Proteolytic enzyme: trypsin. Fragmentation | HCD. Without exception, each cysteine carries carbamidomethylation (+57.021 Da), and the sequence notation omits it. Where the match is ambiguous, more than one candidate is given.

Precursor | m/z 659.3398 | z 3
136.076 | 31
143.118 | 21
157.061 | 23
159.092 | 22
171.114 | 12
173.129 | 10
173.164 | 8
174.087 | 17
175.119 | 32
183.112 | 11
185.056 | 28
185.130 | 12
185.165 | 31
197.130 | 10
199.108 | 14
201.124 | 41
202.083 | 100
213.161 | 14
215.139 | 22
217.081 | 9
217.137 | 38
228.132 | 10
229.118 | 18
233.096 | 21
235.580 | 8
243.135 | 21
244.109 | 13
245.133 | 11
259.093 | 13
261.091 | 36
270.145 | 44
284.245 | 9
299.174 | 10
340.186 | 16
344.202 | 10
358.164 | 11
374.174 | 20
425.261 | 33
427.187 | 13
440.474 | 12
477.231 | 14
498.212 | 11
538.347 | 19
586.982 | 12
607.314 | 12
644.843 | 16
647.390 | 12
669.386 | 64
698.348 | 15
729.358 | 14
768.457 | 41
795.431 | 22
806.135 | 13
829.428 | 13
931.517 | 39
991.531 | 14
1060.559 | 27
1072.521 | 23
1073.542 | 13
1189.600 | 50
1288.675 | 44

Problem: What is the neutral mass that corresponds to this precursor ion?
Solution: Computed: 1974.998 Da. Method: (m/z − 1.00728) × 3.

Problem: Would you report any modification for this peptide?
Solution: No modifications to list.

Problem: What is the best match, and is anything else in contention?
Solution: SNIEMIVEEYVMLLHR
Certainty: 0.99

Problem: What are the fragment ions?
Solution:
175.119	y_1
425.261	y_3
538.347	y_4
669.386	y_5
768.457	y_6
931.517	y_7
1060.559	y_8
1189.600	y_9
1288.675	y_10
644.843	y_10²⁺
202.083	b_2
185.056	b_2-NH3
427.187	b_4-NH3
174.087	a_2
185.165	int IV-CO
201.124	int VE-CO
213.161	int IV
215.139	int IE-CO
217.137	int MI-CO
229.118	int VE
233.096	int EM-CO
243.135	int IE
245.133	int MI
259.093	int EE
261.091	int EM
344.202	int MIV
358.164	int VEE
374.174	int IEM
136.076	Y immonium

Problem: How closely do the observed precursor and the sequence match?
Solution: The calculated value is m/z 659.3375, and the resulting error is +3.5 ppm.